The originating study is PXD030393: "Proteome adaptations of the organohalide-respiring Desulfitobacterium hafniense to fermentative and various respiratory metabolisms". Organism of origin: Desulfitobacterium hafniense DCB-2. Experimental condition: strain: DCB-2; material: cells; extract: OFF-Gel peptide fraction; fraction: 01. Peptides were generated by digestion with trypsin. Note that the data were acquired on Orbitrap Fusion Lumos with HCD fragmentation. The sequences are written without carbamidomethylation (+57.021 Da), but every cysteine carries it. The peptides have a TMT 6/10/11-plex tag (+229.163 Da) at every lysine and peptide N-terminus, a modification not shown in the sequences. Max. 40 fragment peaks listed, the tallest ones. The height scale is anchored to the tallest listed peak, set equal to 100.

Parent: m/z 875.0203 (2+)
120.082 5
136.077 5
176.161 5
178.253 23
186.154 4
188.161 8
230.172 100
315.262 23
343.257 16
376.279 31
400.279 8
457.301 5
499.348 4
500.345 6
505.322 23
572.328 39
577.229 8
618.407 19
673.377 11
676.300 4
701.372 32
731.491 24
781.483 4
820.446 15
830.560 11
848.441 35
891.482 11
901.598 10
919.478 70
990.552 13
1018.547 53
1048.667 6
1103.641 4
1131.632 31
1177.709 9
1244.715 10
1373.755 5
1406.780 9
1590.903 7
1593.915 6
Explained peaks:
y1: 376.28
y2: 505.32
y3: 618.41
y4: 731.49
y5: 830.56
y6: 901.60
y7: 1048.67
y8: 1177.71
y11: 1406.78
b1: 343.26
b2: 400.28
b3: 457.30
b4: 572.33
b5: 701.37
b6: 848.44
b7: 919.48
b8: 1018.55
b9: 1131.63
b10: 1244.72
b11: 1373.76
a1: 315.26
a5: 673.38
a6: 820.45
a7: 891.48
a8: 990.55
a9: 1103.64
imm(F): 120.08
intact tag: 230.17
Possible sequences:
  IGGDEFAVLIEK	99%
PTMs: only the fixed ones; Molecular formula: C75[13C]8H135N15[15N]2O23; Precursor error: +7.7 ppm; Intensity explained: 88%; Bonds covered: 11 of 11